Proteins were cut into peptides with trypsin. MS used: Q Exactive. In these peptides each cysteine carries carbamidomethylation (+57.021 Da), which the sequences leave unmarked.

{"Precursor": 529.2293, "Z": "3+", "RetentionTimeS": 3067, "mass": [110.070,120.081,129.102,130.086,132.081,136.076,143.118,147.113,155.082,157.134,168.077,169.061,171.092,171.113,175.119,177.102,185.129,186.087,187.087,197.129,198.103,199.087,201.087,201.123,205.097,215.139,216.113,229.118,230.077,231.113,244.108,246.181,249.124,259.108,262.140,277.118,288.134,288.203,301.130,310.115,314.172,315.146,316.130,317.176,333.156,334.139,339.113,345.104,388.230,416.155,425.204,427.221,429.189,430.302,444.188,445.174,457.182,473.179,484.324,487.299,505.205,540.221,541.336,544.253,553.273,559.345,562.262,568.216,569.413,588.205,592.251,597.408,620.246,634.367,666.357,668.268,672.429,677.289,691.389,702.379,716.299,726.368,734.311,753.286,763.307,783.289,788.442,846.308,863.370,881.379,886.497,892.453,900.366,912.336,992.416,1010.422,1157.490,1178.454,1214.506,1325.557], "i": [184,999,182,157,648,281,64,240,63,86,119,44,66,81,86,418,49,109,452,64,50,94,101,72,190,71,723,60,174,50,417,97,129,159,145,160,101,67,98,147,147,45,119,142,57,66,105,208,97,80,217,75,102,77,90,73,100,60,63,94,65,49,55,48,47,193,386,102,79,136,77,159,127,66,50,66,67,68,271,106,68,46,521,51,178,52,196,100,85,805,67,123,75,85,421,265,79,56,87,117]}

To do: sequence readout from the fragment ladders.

For the precursor at m/z 529.2293 in charge state 3+, the neutral mass is 1584.666 Da.

y-ion series, C-terminus onward, starting at 19.018 (water plus a proton):
y1 147.113: +128.095 = K
y2 262.140: +115.027 = D
y3 425.204: +163.064 = Y
y4 562.262: +137.058 = H
y5 677.289: +115.027 = D
y6 734.311: +57.022 = G
y7 881.379: +147.068 = F
y8 1010.422: +129.043 = E
y9 1157.490: +147.068 = F
y10 1214.506: +57.016 = G
Going from the last y ion to the whole peptide (MH+): 371.17 = residues not identified by this step

b ladder as read from the N-terminus, with a proton (1.007) as the base:
b2 244.108: +243.101 = maybe D + Q, or E + N, or G + W; order not shown
b4 429.189: +185.081 = maybe A + N, or G + Q; order not shown

Joining the ladders at b 244.108 and y 1214.506: 128.07 = Q

Combined: (243.101 Da)QGFEFGDHYDK. These steps give only the mass of each gap.

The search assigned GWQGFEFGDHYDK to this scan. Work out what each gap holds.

The gap of 243.101 is GW, calculated 243.101.
The peptide's calculated mass is 1584.663 Da.

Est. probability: 0.99
Ion assignments:
y1	147.113
y2	262.140
y3	425.204
y4	562.262
y5	677.289
y6	734.311
y7	881.379
y8	1010.422
y9	1157.490
y10	1214.506
b2	244.108
b4	429.189
y1-H2O	129.102
y1-NH3	130.086
y4-H2O	544.253
y6-H2O	716.299
y7-H2O	863.370
y8-H2O	992.416
a2	216.113
int GF-CO	177.102
int QG	186.087
int GF	205.097
int FE-CO	249.124
int FE-H2O	259.108
int FE	277.118
int HY	301.130
int GDH	310.115
int WQ	315.146
int GFE-H2O	316.130
int QGF	333.156
int GFE	334.139
int DHY	416.155
int FGDH	457.182
int GDHY	473.179
imm. H	110.070
imm. F	120.081
imm. Y	136.076
Further peaks fit a co-eluting peptide: TPVEVAEAPGFVVNR, 3+, precursor 528.95. Ions: y1 175.119, y3 388.230, b4 427.221, y4 487.299, y5 634.367, y6 691.389, b7 726.368, y7 788.442